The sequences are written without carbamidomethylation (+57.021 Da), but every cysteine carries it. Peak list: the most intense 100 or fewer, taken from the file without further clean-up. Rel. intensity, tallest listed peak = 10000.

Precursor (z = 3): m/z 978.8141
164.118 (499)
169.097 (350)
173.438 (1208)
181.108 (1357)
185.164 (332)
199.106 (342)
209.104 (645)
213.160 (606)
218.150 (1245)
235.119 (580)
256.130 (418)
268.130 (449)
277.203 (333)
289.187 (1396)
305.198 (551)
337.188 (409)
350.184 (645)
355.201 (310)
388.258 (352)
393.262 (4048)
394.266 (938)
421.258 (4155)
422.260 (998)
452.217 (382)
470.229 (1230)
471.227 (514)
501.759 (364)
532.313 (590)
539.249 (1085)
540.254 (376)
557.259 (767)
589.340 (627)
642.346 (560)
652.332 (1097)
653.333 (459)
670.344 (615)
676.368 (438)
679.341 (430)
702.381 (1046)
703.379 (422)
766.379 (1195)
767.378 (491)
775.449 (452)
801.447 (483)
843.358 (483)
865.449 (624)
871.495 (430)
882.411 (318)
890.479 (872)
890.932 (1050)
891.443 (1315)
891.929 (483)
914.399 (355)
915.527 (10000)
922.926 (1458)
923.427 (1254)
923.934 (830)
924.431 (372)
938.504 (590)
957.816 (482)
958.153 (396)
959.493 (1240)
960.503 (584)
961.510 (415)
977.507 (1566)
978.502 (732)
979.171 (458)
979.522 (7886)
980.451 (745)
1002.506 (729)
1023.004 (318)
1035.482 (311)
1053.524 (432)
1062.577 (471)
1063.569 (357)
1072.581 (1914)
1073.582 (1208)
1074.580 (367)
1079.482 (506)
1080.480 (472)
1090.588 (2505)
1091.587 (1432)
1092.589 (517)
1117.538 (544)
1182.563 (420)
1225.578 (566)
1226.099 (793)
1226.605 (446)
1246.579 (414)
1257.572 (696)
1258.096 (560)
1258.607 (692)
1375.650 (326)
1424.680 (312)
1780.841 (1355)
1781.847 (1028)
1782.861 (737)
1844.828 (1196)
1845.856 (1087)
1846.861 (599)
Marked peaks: 218.150 = y2 +AK, 289.187 = y3 +A, 388.258 = y4 +V, 532.313 = y6 +GS, 679.341 = y7 +M[Oxidation], 766.379 = y8 +S, 865.449 = y9 +V, 1002.506 = y10 +H, 501.759 = y10^2+, 1117.538 = y11 +D, 1246.579 = y12 +E, 1844.828 = y18, 922.926 = y18^2+, 1023.004 = y20^2+ +SI, 1257.572 = y25^2+, 213.160 = b2 +VL, 421.258 = b4 +AH, 589.340 = b6 +PA, 676.368 = b7 +S, 775.449 = b8 +V, 890.479 = b9 +D, 1090.588 = b11 +SI, 1035.482 = b20^2+, 702.381 = y8-64, 801.447 = y9-64, 938.504 = y10-64, 1424.680 = y14-64, 1780.841 = y18-64, 890.932 = y18-64^2+, 914.399 = y18-17^2+, 959.493 = b10-18, 1072.581 = b11-18, 185.164 = a2, 393.262 = a4, 256.130 = internal-PAS, 355.201 = internal-PASV, 470.229 = internal-PASVD, 557.259 = internal-PASVDS, 394.266 = a4 M+1, 422.260 = b4 M+1, 703.379 = y8-64 M+1, 767.378 = y8 M+1, 923.427 = y18^2+ M+1, 923.934 = y18^2+ M+2, 924.431 = y18^2+ M+3, 960.503 = b10-18 M+1, 961.510 = b10-18 M+2, 1073.582 = b11-18 M+1, 1074.580 = b11-18 M+2, 1091.587 = b11 M+1, 1092.589 = b11 M+2, 1781.847 = y18-64 M+1, 1782.861 = y18-64 M+2
Proposed sequence: VLAHPASVDSIPTSANQEDHVSM[Oxidation]GSVAAK
Certainty: high
Runners-up: none found
Modified residues: oxidation on M23
Elemental formula: C123H200N36O45S
Calculated mass: 2933.4189 Da
Cleavages seen: 17 of 28
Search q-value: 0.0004
From protein: Histidine ammonia-lyase 1 (hutH1, Q8RFC2)
Position in protein: 402-430
Organism: Fusobacterium nucleatum
Residues the ladder does not order: V1-L2, A3-H4, P5-A6, S10-I11, P12-Q17, G24-S25, A28-K29

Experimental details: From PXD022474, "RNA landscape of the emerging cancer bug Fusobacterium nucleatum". The analysed material came from Fusobacterium nucleatum subsp. nucleatum ATCC 23726. Conditions of this sample: strain: ATCC 23726. Protein cleavage by trypsin. Mass spectrometer Orbitrap Fusion, fragmentation HCD.